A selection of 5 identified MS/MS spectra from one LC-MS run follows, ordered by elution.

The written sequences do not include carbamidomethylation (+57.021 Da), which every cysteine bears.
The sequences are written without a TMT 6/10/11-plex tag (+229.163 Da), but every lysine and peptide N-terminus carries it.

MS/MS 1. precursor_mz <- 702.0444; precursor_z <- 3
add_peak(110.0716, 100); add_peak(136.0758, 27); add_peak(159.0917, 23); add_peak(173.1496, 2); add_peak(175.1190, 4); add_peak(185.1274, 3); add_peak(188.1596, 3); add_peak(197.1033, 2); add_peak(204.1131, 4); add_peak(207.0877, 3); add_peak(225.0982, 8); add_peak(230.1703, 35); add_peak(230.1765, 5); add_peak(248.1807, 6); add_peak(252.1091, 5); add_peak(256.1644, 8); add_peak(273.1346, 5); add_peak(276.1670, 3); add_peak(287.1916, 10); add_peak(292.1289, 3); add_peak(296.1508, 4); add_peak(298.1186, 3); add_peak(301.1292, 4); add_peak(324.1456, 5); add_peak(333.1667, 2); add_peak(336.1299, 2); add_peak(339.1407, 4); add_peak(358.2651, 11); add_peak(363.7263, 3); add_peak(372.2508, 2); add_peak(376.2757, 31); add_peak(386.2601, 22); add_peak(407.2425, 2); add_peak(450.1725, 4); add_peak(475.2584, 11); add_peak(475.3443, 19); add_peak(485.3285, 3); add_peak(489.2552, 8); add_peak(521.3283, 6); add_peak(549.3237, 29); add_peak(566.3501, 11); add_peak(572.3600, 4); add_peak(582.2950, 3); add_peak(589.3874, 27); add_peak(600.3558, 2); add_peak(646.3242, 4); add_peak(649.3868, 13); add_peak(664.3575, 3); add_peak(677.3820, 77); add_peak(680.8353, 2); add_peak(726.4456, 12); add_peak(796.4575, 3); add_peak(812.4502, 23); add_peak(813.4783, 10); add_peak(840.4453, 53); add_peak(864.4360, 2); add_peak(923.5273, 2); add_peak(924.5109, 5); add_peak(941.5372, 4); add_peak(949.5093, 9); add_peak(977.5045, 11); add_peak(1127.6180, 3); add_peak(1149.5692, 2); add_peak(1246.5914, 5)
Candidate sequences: {"GVYQYHWQSHNVK": 0.99}
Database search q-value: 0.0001
Fragment annotation:
add_peak(110.0716, 100) [imm H]; add_peak(136.0758, 27) [imm Y]; add_peak(159.0917, 23) [imm W]; add_peak(173.1496, 2) [unassigned]; add_peak(175.1190, 4) [unassigned]; add_peak(185.1274, 3) [unassigned]; add_peak(188.1596, 3) [unassigned]; add_peak(197.1033, 2) [internal-SH-CO]; add_peak(204.1131, 4) [unassigned]; add_peak(207.0877, 3) [internal-SH-H2O]; add_peak(225.0982, 8) [internal-SH]; add_peak(230.1703, 35) [whole tag]; add_peak(230.1765, 5) [unassigned]; add_peak(248.1807, 6) [unassigned]; add_peak(252.1091, 5) [internal-HN]; add_peak(256.1644, 8) [unassigned]; add_peak(273.1346, 5) [internal-YH-CO]; add_peak(276.1670, 3) [unassigned]; add_peak(287.1916, 10) [b(1)]; add_peak(292.1289, 3) [internal-YQ]; add_peak(296.1508, 4) [internal-HW-CO]; add_peak(298.1186, 3) [unassigned]; add_peak(301.1292, 4) [internal-YH]; add_peak(324.1456, 5) [internal-HW]; add_peak(333.1667, 2) [unassigned]; add_peak(336.1299, 2) [unassigned]; add_peak(339.1407, 4) [internal-SHN]; add_peak(358.2651, 11) [a(2)]; add_peak(363.7263, 3) [y(4)++]; add_peak(372.2508, 2) [unassigned]; add_peak(376.2757, 31) [y(1)]; add_peak(386.2601, 22) [b(2)]; add_peak(407.2425, 2) [y(5)++]; add_peak(450.1725, 4) [unassigned]; add_peak(475.2584, 11) [unassigned]; add_peak(475.3443, 19) [y(2)]; add_peak(485.3285, 3) [unassigned]; add_peak(489.2552, 8) [b(6)++]; add_peak(521.3283, 6) [a(3)]; add_peak(549.3237, 29) [b(3)]; add_peak(566.3501, 11) [unassigned]; add_peak(572.3600, 4) [y(3)-NH3]; add_peak(582.2950, 3) [b(7)++]; add_peak(589.3874, 27) [y(3)]; add_peak(600.3558, 2) [unassigned]; add_peak(646.3242, 4) [b(8)++]; add_peak(649.3868, 13) [a(4)]; add_peak(664.3575, 3) [unassigned]; add_peak(677.3820, 77) [b(4)]; add_peak(680.8353, 2) [b(9)-H2O++]; add_peak(726.4456, 12) [y(4)]; add_peak(796.4575, 3) [y(5)-NH3]; add_peak(812.4502, 23) [a(5)]; add_peak(813.4783, 10) [y(5)]; add_peak(840.4453, 53) [b(5)]; add_peak(864.4360, 2) [unassigned]; add_peak(923.5273, 2) [y(6)-H2O]; add_peak(924.5109, 5) [y(6)-NH3]; add_peak(941.5372, 4) [y(6)]; add_peak(949.5093, 9) [a(6)]; add_peak(977.5045, 11) [b(6)]; add_peak(1127.6180, 3) [y(7)]; add_peak(1149.5692, 2) [unassigned]; add_peak(1246.5914, 5) [unassigned]

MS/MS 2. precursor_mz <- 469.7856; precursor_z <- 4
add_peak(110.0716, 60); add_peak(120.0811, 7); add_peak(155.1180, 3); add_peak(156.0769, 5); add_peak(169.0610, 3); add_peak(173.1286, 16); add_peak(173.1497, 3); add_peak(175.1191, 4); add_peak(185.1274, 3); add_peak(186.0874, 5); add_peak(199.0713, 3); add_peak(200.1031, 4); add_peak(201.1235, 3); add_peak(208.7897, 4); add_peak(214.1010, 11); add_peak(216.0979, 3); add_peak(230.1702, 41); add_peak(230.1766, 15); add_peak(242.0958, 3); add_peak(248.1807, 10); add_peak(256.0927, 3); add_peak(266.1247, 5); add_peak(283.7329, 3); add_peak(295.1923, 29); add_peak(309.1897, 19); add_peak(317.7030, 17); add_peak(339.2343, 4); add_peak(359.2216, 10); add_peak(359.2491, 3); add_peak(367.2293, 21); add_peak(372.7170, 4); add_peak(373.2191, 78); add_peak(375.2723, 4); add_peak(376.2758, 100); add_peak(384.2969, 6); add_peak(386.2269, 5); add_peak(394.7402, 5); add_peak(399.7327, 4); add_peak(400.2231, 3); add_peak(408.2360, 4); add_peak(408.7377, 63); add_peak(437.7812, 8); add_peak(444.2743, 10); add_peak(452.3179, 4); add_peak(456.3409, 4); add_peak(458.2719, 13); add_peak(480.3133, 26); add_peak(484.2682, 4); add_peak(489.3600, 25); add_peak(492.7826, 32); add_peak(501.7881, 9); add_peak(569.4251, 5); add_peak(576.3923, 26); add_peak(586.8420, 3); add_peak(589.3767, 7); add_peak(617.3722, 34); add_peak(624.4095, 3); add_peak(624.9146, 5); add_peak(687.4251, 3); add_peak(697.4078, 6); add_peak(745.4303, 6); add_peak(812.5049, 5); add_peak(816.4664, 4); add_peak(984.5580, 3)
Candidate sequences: {"HLHQAVSIGQSLK": 0.99}
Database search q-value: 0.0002
Fragment annotation:
add_peak(110.0716, 60) [imm H]; add_peak(120.0811, 7) [unassigned]; add_peak(155.1180, 3) [unassigned]; add_peak(156.0769, 5) [unassigned]; add_peak(169.0610, 3) [unassigned]; add_peak(173.1286, 16) [internal-SI-CO]; add_peak(173.1497, 3) [unassigned]; add_peak(175.1191, 4) [unassigned]; add_peak(185.1274, 3) [unassigned]; add_peak(186.0874, 5) [internal-GQ]; add_peak(199.0713, 3) [unassigned]; add_peak(200.1031, 4) [internal-QA]; add_peak(201.1235, 3) [internal-SI]; add_peak(208.7897, 4) [unassigned]; add_peak(214.1010, 11) [unassigned]; add_peak(216.0979, 3) [internal-QS]; add_peak(230.1702, 41) [whole tag]; add_peak(230.1766, 15) [unassigned]; add_peak(242.0958, 3) [unassigned]; add_peak(248.1807, 10) [unassigned]; add_peak(256.0927, 3) [unassigned]; add_peak(266.1247, 5) [internal-HQ]; add_peak(283.7329, 3) [unassigned]; add_peak(295.1923, 29) [unassigned]; add_peak(309.1897, 19) [b(3)++]; add_peak(317.7030, 17) [unassigned]; add_peak(339.2343, 4) [a(1)]; add_peak(359.2216, 10) [unassigned]; add_peak(359.2491, 3) [y(1)-NH3]; add_peak(367.2293, 21) [b(1)]; add_peak(372.7170, 4) [unassigned]; add_peak(373.2191, 78) [b(4)++]; add_peak(375.2723, 4) [unassigned]; add_peak(376.2758, 100) [y(1)]; add_peak(384.2969, 6) [unassigned]; add_peak(386.2269, 5) [unassigned]; add_peak(394.7402, 5) [unassigned]; add_peak(399.7327, 4) [b(5)-H2O++]; add_peak(400.2231, 3) [b(5)-NH3++]; add_peak(408.2360, 4) [unassigned]; add_peak(408.7377, 63) [b(5)++]; add_peak(437.7812, 8) [y(6)++]; add_peak(444.2743, 10) [unassigned]; add_peak(452.3179, 4) [a(2)]; add_peak(456.3409, 4) [unassigned]; add_peak(458.2719, 13) [b(6)++]; add_peak(480.3133, 26) [b(2)]; add_peak(484.2682, 4) [unassigned]; add_peak(489.3600, 25) [y(2)]; add_peak(492.7826, 32) [b(7)-H2O++]; add_peak(501.7881, 9) [b(7)++]; add_peak(569.4251, 5) [unassigned]; add_peak(576.3923, 26) [y(3)]; add_peak(586.8420, 3) [b(9)++]; add_peak(589.3767, 7) [a(3)]; add_peak(617.3722, 34) [b(3)]; add_peak(624.4095, 3) [unassigned]; add_peak(624.9146, 5) [unassigned]; add_peak(687.4251, 3) [y(4)-NH3]; add_peak(697.4078, 6) [unassigned]; add_peak(745.4303, 6) [b(4)]; add_peak(812.5049, 5) [unassigned]; add_peak(816.4664, 4) [b(5)]; add_peak(984.5580, 3) [b(7)-H2O]

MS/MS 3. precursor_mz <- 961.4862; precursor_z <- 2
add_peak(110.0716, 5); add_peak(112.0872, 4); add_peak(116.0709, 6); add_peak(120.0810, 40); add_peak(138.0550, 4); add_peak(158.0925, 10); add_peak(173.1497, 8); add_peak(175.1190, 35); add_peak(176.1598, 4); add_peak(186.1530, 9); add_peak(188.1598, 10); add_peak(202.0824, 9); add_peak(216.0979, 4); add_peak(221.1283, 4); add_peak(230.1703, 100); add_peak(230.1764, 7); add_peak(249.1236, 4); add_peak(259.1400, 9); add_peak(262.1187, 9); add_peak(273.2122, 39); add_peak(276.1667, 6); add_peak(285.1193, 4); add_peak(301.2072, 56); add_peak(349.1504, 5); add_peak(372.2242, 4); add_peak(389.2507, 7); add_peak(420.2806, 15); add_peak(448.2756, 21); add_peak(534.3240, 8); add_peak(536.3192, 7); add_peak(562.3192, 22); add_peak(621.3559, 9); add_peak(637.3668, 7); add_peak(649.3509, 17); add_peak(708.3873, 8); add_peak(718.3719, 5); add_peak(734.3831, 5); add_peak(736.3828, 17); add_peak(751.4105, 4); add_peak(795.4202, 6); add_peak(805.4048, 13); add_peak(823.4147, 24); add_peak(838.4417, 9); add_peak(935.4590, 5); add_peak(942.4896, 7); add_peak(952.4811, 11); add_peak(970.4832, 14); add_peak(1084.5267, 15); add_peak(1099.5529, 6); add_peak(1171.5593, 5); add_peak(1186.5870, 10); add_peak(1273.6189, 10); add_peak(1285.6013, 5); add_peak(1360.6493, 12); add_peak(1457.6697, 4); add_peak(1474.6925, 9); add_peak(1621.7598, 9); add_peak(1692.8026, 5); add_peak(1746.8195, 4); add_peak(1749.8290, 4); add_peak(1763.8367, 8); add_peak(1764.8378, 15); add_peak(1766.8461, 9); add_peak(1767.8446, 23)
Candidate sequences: {"AFNSSSFNSNTFLTR": 0.99}
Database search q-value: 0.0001
Fragment annotation:
add_peak(110.0716, 5) [unassigned]; add_peak(112.0872, 4) [imm R-NH3]; add_peak(116.0709, 6) [unassigned]; add_peak(120.0810, 40) [imm F]; add_peak(138.0550, 4) [unassigned]; add_peak(158.0925, 10) [y(1)-NH3]; add_peak(173.1497, 8) [unassigned]; add_peak(175.1190, 35) [y(1)]; add_peak(176.1598, 4) [unassigned]; add_peak(186.1530, 9) [unassigned]; add_peak(188.1598, 10) [unassigned]; add_peak(202.0824, 9) [internal-NS]; add_peak(216.0979, 4) [internal-NT]; add_peak(221.1283, 4) [internal-TF-CO]; add_peak(230.1703, 100) [whole tag]; add_peak(230.1764, 7) [unassigned]; add_peak(249.1236, 4) [internal-TF]; add_peak(259.1400, 9) [y(2)-NH3]; add_peak(262.1187, 9) [internal-FN]; add_peak(273.2122, 39) [a(1)]; add_peak(276.1667, 6) [y(2)]; add_peak(285.1193, 4) [unassigned]; add_peak(301.2072, 56) [b(1)]; add_peak(349.1504, 5) [internal-FNS]; add_peak(372.2242, 4) [y(3)-NH3]; add_peak(389.2507, 7) [y(3)]; add_peak(420.2806, 15) [a(2)]; add_peak(448.2756, 21) [b(2)]; add_peak(534.3240, 8) [a(3)]; add_peak(536.3192, 7) [y(4)]; add_peak(562.3192, 22) [b(3)]; add_peak(621.3559, 9) [a(4)]; add_peak(637.3668, 7) [y(5)]; add_peak(649.3509, 17) [b(4)]; add_peak(708.3873, 8) [a(5)]; add_peak(718.3719, 5) [b(5)-H2O]; add_peak(734.3831, 5) [y(6)-NH3]; add_peak(736.3828, 17) [b(5)]; add_peak(751.4105, 4) [y(6)]; add_peak(795.4202, 6) [a(6)]; add_peak(805.4048, 13) [b(6)-H2O]; add_peak(823.4147, 24) [b(6)]; add_peak(838.4417, 9) [y(7)]; add_peak(935.4590, 5) [y(8)-NH3]; add_peak(942.4896, 7) [a(7)]; add_peak(952.4811, 11) [y(8)]; add_peak(970.4832, 14) [b(7)]; add_peak(1084.5267, 15) [b(8)]; add_peak(1099.5529, 6) [y(9)]; add_peak(1171.5593, 5) [b(9)]; add_peak(1186.5870, 10) [y(10)]; add_peak(1273.6189, 10) [y(11)]; add_peak(1285.6013, 5) [b(10)]; add_peak(1360.6493, 12) [y(12)]; add_peak(1457.6697, 4) [y(13)-NH3]; add_peak(1474.6925, 9) [y(13)]; add_peak(1621.7598, 9) [y(14)]; add_peak(1692.8026, 5) [unassigned]; add_peak(1746.8195, 4) [unassigned]; add_peak(1749.8290, 4) [unassigned]; add_peak(1763.8367, 8) [unassigned]; add_peak(1764.8378, 15) [unassigned]; add_peak(1766.8461, 9) [unassigned]; add_peak(1767.8446, 23) [unassigned]

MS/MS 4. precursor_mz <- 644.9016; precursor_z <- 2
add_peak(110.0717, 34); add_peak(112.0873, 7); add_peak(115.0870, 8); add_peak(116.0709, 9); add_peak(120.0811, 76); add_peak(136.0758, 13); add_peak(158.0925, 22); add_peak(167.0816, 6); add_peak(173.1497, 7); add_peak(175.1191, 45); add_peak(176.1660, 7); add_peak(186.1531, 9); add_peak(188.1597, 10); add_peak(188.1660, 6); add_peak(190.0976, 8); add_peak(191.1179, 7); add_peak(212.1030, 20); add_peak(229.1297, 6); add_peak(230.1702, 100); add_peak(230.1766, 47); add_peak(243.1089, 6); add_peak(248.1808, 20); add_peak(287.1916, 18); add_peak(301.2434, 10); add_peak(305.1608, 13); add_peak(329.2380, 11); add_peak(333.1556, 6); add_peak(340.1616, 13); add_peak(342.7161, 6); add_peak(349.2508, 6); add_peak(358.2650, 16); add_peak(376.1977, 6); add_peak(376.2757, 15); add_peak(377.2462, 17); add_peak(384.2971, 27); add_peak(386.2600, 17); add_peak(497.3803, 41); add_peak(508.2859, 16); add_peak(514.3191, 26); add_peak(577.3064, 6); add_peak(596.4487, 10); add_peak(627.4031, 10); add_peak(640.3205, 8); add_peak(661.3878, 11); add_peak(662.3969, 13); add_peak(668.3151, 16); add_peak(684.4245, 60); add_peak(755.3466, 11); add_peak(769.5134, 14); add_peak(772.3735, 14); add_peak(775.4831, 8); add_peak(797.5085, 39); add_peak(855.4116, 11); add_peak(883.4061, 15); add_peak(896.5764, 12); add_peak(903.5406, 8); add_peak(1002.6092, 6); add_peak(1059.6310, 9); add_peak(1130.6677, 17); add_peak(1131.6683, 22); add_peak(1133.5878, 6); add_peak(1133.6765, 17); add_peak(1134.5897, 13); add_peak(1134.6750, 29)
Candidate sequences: {"GVQLGLVAFR": 0.99}
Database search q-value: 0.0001
Fragment annotation:
add_peak(110.0717, 34) [unassigned]; add_peak(112.0873, 7) [imm R-NH3]; add_peak(115.0870, 8) [unassigned]; add_peak(116.0709, 9) [unassigned]; add_peak(120.0811, 76) [imm F]; add_peak(136.0758, 13) [unassigned]; add_peak(158.0925, 22) [y(1)-NH3]; add_peak(167.0816, 6) [unassigned]; add_peak(173.1497, 7) [unassigned]; add_peak(175.1191, 45) [y(1)]; add_peak(176.1660, 7) [unassigned]; add_peak(186.1531, 9) [unassigned]; add_peak(188.1597, 10) [unassigned]; add_peak(188.1660, 6) [unassigned]; add_peak(190.0976, 8) [unassigned]; add_peak(191.1179, 7) [unassigned]; add_peak(212.1030, 20) [unassigned]; add_peak(229.1297, 6) [unassigned]; add_peak(230.1702, 100) [whole tag]; add_peak(230.1766, 47) [unassigned]; add_peak(243.1089, 6) [unassigned]; add_peak(248.1808, 20) [unassigned]; add_peak(287.1916, 18) [b(1)]; add_peak(301.2434, 10) [unassigned]; add_peak(305.1608, 13) [y(2)-NH3]; add_peak(329.2380, 11) [unassigned]; add_peak(333.1556, 6) [unassigned]; add_peak(340.1616, 13) [unassigned]; add_peak(342.7161, 6) [unassigned]; add_peak(349.2508, 6) [unassigned]; add_peak(358.2650, 16) [a(2)]; add_peak(376.1977, 6) [y(3)-NH3]; add_peak(376.2757, 15) [unassigned]; add_peak(377.2462, 17) [unassigned]; add_peak(384.2971, 27) [unassigned]; add_peak(386.2600, 17) [b(2)]; add_peak(497.3803, 41) [unassigned]; add_peak(508.2859, 16) [unassigned]; add_peak(514.3191, 26) [b(3)]; add_peak(577.3064, 6) [unassigned]; add_peak(596.4487, 10) [unassigned]; add_peak(627.4031, 10) [b(4)]; add_peak(640.3205, 8) [unassigned]; add_peak(661.3878, 11) [unassigned]; add_peak(662.3969, 13) [y(6)]; add_peak(668.3151, 16) [unassigned]; add_peak(684.4245, 60) [b(5)]; add_peak(755.3466, 11) [unassigned]; add_peak(769.5134, 14) [a(6)]; add_peak(772.3735, 14) [unassigned]; add_peak(775.4831, 8) [y(7)]; add_peak(797.5085, 39) [b(6)]; add_peak(855.4116, 11) [unassigned]; add_peak(883.4061, 15) [unassigned]; add_peak(896.5764, 12) [b(7)]; add_peak(903.5406, 8) [y(8)]; add_peak(1002.6092, 6) [y(9)]; add_peak(1059.6310, 9) [unassigned]; add_peak(1130.6677, 17) [unassigned]; add_peak(1131.6683, 22) [unassigned]; add_peak(1133.5878, 6) [unassigned]; add_peak(1133.6765, 17) [unassigned]; add_peak(1134.5897, 13) [unassigned]; add_peak(1134.6750, 29) [unassigned]

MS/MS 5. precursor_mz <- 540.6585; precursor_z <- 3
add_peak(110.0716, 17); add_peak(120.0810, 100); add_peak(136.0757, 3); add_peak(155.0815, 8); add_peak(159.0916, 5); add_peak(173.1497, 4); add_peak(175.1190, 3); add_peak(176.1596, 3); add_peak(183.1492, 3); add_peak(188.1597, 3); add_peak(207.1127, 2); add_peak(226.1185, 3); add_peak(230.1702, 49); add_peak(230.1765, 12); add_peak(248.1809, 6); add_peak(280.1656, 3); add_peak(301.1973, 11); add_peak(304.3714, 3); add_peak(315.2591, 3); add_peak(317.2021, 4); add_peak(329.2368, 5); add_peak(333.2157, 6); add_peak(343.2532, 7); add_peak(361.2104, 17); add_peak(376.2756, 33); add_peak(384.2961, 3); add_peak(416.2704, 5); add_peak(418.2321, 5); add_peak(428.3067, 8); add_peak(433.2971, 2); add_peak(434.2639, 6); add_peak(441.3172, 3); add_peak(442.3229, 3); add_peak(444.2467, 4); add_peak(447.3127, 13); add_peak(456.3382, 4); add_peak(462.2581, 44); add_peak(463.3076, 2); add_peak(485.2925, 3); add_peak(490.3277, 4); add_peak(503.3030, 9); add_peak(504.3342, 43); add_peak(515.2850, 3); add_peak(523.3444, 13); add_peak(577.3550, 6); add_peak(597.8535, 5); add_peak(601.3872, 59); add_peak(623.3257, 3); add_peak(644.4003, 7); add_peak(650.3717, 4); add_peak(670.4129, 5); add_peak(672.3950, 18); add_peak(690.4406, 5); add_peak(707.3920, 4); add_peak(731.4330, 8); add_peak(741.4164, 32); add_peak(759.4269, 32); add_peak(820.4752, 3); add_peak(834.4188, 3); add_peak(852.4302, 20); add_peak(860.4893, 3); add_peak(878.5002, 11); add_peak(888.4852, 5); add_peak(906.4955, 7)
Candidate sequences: {"MTPLSFIPGAK": 0.99}
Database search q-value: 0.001
Fragment annotation:
add_peak(110.0716, 17) [unassigned]; add_peak(120.0810, 100) [imm F]; add_peak(136.0757, 3) [unassigned]; add_peak(155.0815, 8) [internal-PG]; add_peak(159.0916, 5) [unassigned]; add_peak(173.1497, 4) [unassigned]; add_peak(175.1190, 3) [unassigned]; add_peak(176.1596, 3) [unassigned]; add_peak(183.1492, 3) [unassigned]; add_peak(188.1597, 3) [unassigned]; add_peak(207.1127, 2) [unassigned]; add_peak(226.1185, 3) [internal-PGA]; add_peak(230.1702, 49) [whole tag]; add_peak(230.1765, 12) [unassigned]; add_peak(248.1809, 6) [unassigned]; add_peak(280.1656, 3) [unassigned]; add_peak(301.1973, 11) [y(4)++]; add_peak(304.3714, 3) [unassigned]; add_peak(315.2591, 3) [unassigned]; add_peak(317.2021, 4) [unassigned]; add_peak(329.2368, 5) [unassigned]; add_peak(333.2157, 6) [a(1)]; add_peak(343.2532, 7) [unassigned]; add_peak(361.2104, 17) [b(1)]; add_peak(376.2756, 33) [y(1)]; add_peak(384.2961, 3) [unassigned]; add_peak(416.2704, 5) [unassigned]; add_peak(418.2321, 5) [unassigned]; add_peak(428.3067, 8) [unassigned]; add_peak(433.2971, 2) [unassigned]; add_peak(434.2639, 6) [a(2)]; add_peak(441.3172, 3) [unassigned]; add_peak(442.3229, 3) [unassigned]; add_peak(444.2467, 4) [b(2)-H2O]; add_peak(447.3127, 13) [y(2)]; add_peak(456.3382, 4) [unassigned]; add_peak(462.2581, 44) [b(2)]; add_peak(463.3076, 2) [unassigned]; add_peak(485.2925, 3) [unassigned]; add_peak(490.3277, 4) [unassigned]; add_peak(503.3030, 9) [unassigned]; add_peak(504.3342, 43) [y(3)]; add_peak(515.2850, 3) [unassigned]; add_peak(523.3444, 13) [unassigned]; add_peak(577.3550, 6) [unassigned]; add_peak(597.8535, 5) [unassigned]; add_peak(601.3872, 59) [y(4)]; add_peak(623.3257, 3) [unassigned]; add_peak(644.4003, 7) [a(4)]; add_peak(650.3717, 4) [unassigned]; add_peak(670.4129, 5) [unassigned]; add_peak(672.3950, 18) [b(4)]; add_peak(690.4406, 5) [unassigned]; add_peak(707.3920, 4) [unassigned]; add_peak(731.4330, 8) [a(5)]; add_peak(741.4164, 32) [b(5)-H2O]; add_peak(759.4269, 32) [b(5)]; add_peak(820.4752, 3) [unassigned]; add_peak(834.4188, 3) [unassigned]; add_peak(852.4302, 20) [unassigned]; add_peak(860.4893, 3) [unassigned]; add_peak(878.5002, 11) [a(6)]; add_peak(888.4852, 5) [b(6)-H2O]; add_peak(906.4955, 7) [b(6)]

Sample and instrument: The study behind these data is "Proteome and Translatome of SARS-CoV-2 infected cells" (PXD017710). Sample from Homo sapiens. Peptides were generated by digestion with trypsin. The spectra come from Q Exactive HF, and fragmentation was by HCD.